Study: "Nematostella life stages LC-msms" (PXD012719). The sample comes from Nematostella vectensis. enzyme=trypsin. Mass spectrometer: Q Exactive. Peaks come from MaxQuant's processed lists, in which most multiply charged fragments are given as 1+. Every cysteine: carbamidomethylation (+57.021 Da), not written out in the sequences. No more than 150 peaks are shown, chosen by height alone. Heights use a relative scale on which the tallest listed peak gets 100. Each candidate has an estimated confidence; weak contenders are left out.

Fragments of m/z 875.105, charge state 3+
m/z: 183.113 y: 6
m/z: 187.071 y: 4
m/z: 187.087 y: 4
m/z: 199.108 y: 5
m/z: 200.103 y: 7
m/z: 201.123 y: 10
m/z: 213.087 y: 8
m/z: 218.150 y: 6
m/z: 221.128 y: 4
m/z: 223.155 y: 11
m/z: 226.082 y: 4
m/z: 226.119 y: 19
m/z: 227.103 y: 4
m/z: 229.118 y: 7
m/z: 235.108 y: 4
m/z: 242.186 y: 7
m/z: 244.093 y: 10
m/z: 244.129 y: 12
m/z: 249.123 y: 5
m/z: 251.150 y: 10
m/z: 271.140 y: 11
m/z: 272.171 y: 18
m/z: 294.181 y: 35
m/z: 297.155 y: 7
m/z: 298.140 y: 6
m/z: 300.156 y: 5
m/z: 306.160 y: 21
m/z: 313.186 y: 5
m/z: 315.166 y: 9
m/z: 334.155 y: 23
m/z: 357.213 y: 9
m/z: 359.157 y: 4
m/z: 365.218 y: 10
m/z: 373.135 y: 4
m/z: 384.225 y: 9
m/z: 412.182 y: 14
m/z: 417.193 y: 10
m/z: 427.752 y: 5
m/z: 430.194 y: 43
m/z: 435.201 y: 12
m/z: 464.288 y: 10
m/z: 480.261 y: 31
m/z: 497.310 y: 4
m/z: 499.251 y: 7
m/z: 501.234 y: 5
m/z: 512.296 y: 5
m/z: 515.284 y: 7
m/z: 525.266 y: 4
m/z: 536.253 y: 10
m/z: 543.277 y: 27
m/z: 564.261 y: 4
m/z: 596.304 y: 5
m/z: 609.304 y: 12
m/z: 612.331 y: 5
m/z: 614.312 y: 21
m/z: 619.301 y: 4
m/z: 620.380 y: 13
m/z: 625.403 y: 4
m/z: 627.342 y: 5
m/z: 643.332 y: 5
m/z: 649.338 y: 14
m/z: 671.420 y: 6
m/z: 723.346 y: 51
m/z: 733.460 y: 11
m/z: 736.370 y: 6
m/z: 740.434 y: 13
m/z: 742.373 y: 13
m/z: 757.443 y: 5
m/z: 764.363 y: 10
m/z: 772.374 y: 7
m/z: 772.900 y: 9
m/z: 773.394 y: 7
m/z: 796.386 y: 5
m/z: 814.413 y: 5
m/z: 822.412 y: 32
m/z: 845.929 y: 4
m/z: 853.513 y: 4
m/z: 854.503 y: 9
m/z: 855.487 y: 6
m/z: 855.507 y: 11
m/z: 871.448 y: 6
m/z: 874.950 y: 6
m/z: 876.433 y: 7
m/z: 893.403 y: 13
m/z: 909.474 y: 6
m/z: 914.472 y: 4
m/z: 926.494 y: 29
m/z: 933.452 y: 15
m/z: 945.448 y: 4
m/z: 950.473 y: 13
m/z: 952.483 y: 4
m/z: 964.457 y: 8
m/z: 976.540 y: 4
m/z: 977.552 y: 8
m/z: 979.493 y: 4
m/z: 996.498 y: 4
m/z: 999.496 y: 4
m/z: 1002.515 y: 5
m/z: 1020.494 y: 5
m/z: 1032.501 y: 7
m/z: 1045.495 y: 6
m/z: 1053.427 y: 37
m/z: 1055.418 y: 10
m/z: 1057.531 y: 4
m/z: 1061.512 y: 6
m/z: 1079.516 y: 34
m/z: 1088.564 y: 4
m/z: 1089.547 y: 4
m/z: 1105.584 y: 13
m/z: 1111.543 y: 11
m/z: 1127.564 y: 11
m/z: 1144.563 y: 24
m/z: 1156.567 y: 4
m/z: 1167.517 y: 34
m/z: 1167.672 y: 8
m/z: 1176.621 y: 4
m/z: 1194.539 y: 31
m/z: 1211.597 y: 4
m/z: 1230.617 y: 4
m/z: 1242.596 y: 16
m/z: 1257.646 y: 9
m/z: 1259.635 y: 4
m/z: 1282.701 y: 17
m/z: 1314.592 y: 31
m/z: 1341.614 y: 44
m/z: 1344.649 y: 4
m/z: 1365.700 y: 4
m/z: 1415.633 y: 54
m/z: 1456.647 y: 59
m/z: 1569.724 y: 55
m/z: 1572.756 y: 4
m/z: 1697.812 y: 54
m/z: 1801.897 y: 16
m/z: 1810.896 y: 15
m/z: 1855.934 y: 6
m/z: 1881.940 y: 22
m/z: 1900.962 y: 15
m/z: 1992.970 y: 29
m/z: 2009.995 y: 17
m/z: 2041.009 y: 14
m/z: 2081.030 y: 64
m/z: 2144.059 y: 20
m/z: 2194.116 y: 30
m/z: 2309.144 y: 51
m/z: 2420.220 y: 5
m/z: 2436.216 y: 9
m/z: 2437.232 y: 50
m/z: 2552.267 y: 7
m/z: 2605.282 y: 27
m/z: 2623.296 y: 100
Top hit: ADKDLAQALKLDFDEQVNEWFK (confidence 0.99)
Modified residues: none; Formula: C119H179N29O38; Calculated mass: 2622.2966 Da; Share of listed intensity explained: 63%; Cleavages seen: 20 of 21; Precursor neutral mass: 2622.293 Da; Stretches of unproven order: F21-K22
Peak annotations: 187.07 [b2], 200.10 [int(AQ)], 201.12 [int(DL-CO)], 226.08 [int(NE-H2O)], 229.12 [int(DL)], 242.19 [int(LK)], 244.09 [int(NE)], 244.13 [int(DK)], 271.14 [int(AQA)], 294.18 [y2], 297.16 [b3-H2O], 298.14 [b3-NH3], 300.16 [int(DLA)], 306.16 [int(WF-CO)], 313.19 [int(LAQ)], 315.17 [b3], 334.16 [int(WF)], 357.21 [int(KDL)], 359.16 [int(DKD)], 373.14 [int(DEQ)], 384.23 [int(LAQA)], 412.18 [b4-H2O], 430.19 [b4], 480.26 [y3], 515.28 [a5], 525.27 [b5-H2O], 543.28 [b5], 596.30 [b6-H2O], 609.30 [y4], 614.31 [b6], 723.35 [y5], 742.37 [b7], 772.90 [b14++], 796.39 [b8-NH3], 822.41 [y6], 909.47 [b9-NH3], 926.49 [b9], 933.45 [y7-NH3], 950.47 [y7], 996.50 [y16-H2O++], 999.50 [b18-NH3++], 1032.50 [y17-NH3++], 1061.51 [y8-H2O], 1079.52 [y8], 1088.56 [y18-H2O++], 1156.57 [b20-H2O++], 1167.67 [b11], 1194.54 [y9], 1282.70 [b12], 1341.61 [y10], 1456.65 [y11], 1569.72 [y12], 1697.81 [y13], 1801.90 [b16], 1810.90 [y14], 1881.94 [y15], 1900.96 [b17], 1992.97 [y16-NH3], 2010.00 [y16], 2081.03 [y17], 2144.06 [b19], 2194.12 [y18], 2309.14 [y19], 2420.22 [y20-NH3], 2437.23 [y20], 2552.27 [y21], 2623.30 [p]